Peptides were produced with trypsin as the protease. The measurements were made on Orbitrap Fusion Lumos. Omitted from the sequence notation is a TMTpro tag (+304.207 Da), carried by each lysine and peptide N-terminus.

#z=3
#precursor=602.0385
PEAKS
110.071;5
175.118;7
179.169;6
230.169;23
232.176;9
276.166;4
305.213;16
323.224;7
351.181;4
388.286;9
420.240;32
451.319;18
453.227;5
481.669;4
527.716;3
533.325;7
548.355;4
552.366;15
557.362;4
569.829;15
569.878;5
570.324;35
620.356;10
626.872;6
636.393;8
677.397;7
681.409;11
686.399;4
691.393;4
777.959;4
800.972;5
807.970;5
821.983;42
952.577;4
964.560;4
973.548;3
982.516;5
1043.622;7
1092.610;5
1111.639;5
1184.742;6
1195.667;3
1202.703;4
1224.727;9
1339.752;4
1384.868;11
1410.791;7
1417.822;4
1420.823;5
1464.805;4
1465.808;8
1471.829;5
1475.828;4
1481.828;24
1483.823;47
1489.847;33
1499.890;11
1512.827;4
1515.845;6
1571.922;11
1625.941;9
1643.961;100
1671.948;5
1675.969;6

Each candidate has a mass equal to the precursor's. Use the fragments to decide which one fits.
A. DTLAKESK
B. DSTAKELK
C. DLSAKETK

Candidate C.

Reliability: very strong, 99%
Interpreted peaks: 305.213: intact tag | 420.240: b1 | 451.319: y1 | 533.325: b2 | 548.355: y4-18^2+ | 552.366: y2 | 557.362: y4^2+ | 620.356: b3 | 626.872: b6^2+ | 636.393: y6^2+ | 677.397: b7^2+ | 681.409: y3 | 691.393: b4 | 1184.742: y5 | 1384.868: y7